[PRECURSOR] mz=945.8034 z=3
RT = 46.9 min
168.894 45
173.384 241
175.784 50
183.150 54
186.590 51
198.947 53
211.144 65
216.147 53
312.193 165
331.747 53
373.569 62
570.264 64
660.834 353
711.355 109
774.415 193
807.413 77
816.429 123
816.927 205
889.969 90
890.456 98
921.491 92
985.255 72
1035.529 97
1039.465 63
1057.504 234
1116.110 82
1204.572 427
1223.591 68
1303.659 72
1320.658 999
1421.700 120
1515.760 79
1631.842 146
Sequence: AEGPGASPNYIFPLTPSTNFSVDNLAR (prob. 90%)
Mods: none; Molecular formula: C127H191N33O41; Calculated mass: 2834.3875 Da; Precursor error: +0.3 ppm; Bonds covered: 9 of 26; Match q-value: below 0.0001; Source protein: Periplasmic oligopeptide-binding protein (oppA, A0A0D8FXN5); Measured neutral mass: 2834.388 Da; Specificity: one end was not made by the enzyme
Fragment assignments: {"internal-PL-CO": 183.150, "internal-PL": 211.144, "internal-PLT": 312.193, "b7": 570.264, "y12^2": 660.834, "y13^2": 711.355, "y7": 774.415, "y15-H2O^2": 807.413, "y15^2": 816.429, "y15^2+i": 816.927, "y16^2": 889.969, "y8": 921.491, "y9": 1035.529, "b11": 1057.504, "b12": 1204.572, "y11": 1223.591, "y12": 1320.658, "y13": 1421.700, "b15": 1515.760, "y15": 1631.842}

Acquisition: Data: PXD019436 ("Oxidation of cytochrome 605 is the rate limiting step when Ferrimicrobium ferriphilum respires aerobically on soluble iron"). Taxon: Ferrimicrobium acidiphilum DSM 19497. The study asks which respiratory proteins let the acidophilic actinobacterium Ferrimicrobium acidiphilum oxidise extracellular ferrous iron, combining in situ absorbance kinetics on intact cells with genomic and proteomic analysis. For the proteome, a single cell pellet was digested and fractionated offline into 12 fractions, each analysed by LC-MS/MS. The enzyme used for digestion was trypsin. How were the spectra acquired? On Orbitrap Fusion, using HCD.